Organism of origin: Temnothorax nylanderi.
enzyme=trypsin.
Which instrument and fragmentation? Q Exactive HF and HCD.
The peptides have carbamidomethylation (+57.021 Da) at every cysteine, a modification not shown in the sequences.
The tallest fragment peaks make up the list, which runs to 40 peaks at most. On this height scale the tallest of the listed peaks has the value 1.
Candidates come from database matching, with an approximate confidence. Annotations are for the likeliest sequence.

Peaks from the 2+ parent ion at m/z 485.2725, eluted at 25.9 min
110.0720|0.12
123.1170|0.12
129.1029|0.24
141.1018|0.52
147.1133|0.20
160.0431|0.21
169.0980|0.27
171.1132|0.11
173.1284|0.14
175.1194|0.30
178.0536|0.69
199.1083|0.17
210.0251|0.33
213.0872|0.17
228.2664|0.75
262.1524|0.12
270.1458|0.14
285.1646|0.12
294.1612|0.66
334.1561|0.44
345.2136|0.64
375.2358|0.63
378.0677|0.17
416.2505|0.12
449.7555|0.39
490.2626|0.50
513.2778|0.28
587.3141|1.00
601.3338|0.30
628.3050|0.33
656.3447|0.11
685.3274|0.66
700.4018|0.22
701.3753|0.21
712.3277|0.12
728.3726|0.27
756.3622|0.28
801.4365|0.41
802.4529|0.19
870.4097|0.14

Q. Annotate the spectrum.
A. {"147.1133": "y1 +K", "345.2136": "y3 +PT", "416.2505": "y4 +A", "601.3338": "y6 +NA", "700.4018": "y7 +V", "449.7555": "y9(2+) +PT", "169.0980": "b2 +AP", "270.1458": "b3 +T", "129.1029": "y1-H2O", "141.1018": "a2"}

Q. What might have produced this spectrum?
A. APTVNAAPTK, high, 99%

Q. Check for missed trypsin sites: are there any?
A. The peptide contains none.